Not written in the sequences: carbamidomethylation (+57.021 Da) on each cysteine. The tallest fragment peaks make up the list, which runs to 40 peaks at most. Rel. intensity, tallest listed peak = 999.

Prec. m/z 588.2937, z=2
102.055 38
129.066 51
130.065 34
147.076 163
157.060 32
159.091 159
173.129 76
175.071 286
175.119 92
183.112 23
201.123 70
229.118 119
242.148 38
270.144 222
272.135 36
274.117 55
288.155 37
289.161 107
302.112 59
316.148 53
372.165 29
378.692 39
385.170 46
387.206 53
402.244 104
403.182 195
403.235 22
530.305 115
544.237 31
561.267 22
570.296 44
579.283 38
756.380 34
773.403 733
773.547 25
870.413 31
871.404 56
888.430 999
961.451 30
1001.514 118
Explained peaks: {"175.12": "y1+ +R", "289.16": "y2+ +N", "402.24": "y3+ +I", "530.31": "y4+ +Q", "773.40": "y6+ +WG", "387.21": "y6++", "888.43": "y7+ +D", "1001.51": "y8+ +I", "175.07": "b2+ +SS", "288.16": "b3+ +I", "403.18": "b4+ +D", "272.14": "y2-NH3+", "570.30": "y5-NH3+", "756.38": "y6-NH3+", "378.69": "y6-NH3++", "871.40": "y7-NH3+", "157.06": "b2-H2O+", "270.14": "b3-H2O+", "385.17": "b4-H2O+", "147.08": "a2+", "579.28": "precursor-H2O++", "173.13": "int SI-CO", "183.11": "int SI-H2O", "201.12": "int SI", "229.12": "int ID", "242.15": "int QI", "274.12": "int DW-CO", "302.11": "int DW", "316.15": "int SID", "372.17": "int WGQ", "159.09": "imm W"}
Top candidate: SSIDWGQINR
Probability correct: 0.99
Mods: none
Theoretical neutral mass: 1174.5731 Da
Matched intensity: 94%
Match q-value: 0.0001
Protein match: Uncharacterized protein (AXG93_2587s1150, A0A176WQK5)
Residues: 367-376
Taxon: Marchantia polymorpha
Neutral mass: 1174.573 Da

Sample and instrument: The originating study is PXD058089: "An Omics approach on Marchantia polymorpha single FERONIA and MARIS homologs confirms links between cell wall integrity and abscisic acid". Origin (species): Marchantia polymorpha. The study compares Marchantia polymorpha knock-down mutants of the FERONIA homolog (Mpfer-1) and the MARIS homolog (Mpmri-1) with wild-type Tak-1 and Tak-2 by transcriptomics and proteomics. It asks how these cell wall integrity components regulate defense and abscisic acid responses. Sample details: run type: fraction series; material: thallus with rhizoids; pooled conditions: Tak-1, Tak-2, Mpfer-1, Mpmri-1; extract: strong cation exchange fractionation; fraction: SCX fraction 7. Digestion: trypsin. The mass spectrometer used was Q Exactive Plus, with HCD as the fragmentation method.